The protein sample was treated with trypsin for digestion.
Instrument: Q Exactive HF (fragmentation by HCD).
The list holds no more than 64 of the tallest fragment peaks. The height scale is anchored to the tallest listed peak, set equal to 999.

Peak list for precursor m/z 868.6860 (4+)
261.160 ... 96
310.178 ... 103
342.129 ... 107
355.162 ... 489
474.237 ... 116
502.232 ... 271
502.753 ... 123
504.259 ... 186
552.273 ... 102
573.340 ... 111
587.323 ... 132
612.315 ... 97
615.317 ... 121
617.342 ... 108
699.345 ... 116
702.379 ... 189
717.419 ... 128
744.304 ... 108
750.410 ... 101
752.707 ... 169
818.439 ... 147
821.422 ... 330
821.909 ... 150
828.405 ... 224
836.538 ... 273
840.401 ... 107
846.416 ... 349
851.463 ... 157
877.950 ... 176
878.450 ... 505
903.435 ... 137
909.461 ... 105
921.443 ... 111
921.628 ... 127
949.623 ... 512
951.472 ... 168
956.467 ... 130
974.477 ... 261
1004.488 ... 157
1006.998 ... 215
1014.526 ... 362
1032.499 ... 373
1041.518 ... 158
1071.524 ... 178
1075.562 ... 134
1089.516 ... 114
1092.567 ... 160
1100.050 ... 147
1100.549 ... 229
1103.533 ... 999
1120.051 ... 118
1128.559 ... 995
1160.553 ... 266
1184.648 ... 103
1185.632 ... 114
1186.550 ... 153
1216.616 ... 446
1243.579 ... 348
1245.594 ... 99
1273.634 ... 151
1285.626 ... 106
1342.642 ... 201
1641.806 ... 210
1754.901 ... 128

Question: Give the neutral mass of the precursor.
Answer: In daltons, 3470.715, from (m/z − 1.00728) × 4.

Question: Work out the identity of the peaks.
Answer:
| m/z | ion |
|---|---|
| 310.18 | y(2)+ |
| 504.26 | y(3)+ |
| 617.34 | y(4)+ |
| 821.42 | y(6)+ |
| 878.45 | y(7)+ |
| 1041.52 | y(8)+ |
| 1128.56 | y(9)+ |
| 1243.58 | y(10)+ |
| 1342.64 | y(11)+ |
| 1641.81 | y(14)+ |
| 1754.90 | y(15)+ |
| 877.95 | y(15)++ |
| 951.47 | y(16)++ |
| 752.71 | y(19)+++ |
| 261.16 | b(2)+ |
| 612.32 | b(5)+ |
| 699.35 | b(6)+ |
| 846.42 | b(7)+ |
| 1032.50 | b(8)+ |
| 1103.53 | b(9)+ |
| 552.27 | b(9)++ |
| 1216.62 | b(10)+ |
| 903.44 | b(24)+++ |
| 1007.00 | y(17)-NH3++ |
| 1071.52 | y(18)-NH3++ |
| 1120.05 | y(19)-NH3++ |
| 828.41 | b(7)-H2O+ |
| 355.16 | int. PEQ |
| 502.23 | int. PEQF |
| 615.32 | int. PEQFL |

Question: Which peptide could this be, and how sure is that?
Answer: FLVHDSFWALPEQFLGNKVDSYGGFLH(+57.02)YK
Assignment confidence: 0.90
Other candidates: -